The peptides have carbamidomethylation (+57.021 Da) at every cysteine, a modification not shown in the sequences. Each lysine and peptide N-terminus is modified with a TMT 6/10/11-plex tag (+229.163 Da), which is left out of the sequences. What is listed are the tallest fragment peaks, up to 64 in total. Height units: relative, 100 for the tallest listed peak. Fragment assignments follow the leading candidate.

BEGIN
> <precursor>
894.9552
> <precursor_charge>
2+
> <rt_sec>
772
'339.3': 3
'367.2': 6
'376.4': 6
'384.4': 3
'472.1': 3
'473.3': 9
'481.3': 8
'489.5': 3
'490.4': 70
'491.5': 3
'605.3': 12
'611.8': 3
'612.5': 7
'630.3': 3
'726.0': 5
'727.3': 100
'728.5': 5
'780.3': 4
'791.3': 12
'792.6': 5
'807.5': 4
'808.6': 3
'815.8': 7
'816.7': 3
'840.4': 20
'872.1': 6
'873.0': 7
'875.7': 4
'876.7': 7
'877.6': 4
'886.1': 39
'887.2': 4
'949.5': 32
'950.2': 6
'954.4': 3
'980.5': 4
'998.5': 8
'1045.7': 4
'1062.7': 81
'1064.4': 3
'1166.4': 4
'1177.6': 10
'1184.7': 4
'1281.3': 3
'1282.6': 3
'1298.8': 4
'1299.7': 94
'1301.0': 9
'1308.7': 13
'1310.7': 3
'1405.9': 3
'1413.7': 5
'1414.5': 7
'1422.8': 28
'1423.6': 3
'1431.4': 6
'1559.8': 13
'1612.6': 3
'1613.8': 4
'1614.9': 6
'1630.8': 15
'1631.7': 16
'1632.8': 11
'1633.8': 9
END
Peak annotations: 376.4 (y1), 490.4 (y2), 605.3 (y3), 791.3 (y4), 949.5 (y6), 1062.7 (y7), 1177.6 (y8), 1308.7 (y9), 1422.8 (y10), 367.2 (b1), 481.3 (b2), 612.5 (b3), 727.3 (b4), 840.4 (b5), 998.5 (b7), 1184.7 (b8), 1299.7 (b9), 1413.7 (b10), 473.3 (y2-17), 1045.7 (y7-17), 980.5 (b7-18), 1282.6 (b9-17), 339.3 (a1), 886.1 (p-18(2+)), 491.5 (y2 13C), 728.5 (b4 13C), 1423.6 (y10 13C)
Peptide: HNMDIGTWDNK (confidence 0.99)
Modifications: only the fixed ones
Formula: C72[13C]8H123N19[15N]2O23S
Calculated mass: 1787.9030 Da
Error: -4.0 ppm
Share of listed intensity explained: 74%
Bond coverage: 9 of 10
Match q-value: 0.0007
Measured neutral mass: 1787.896 Da
Residues the ladder does not order: G6-T7

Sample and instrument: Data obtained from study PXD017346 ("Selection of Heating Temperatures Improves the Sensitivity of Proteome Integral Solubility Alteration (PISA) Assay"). Organism(s): Homo sapiens. Sample details: material: cell line lysate. Protein digestion was performed with trypsin. Spectra were recorded on Orbitrap Fusion using CID fragmentation. Fragment tolerance: 0.5 m/z.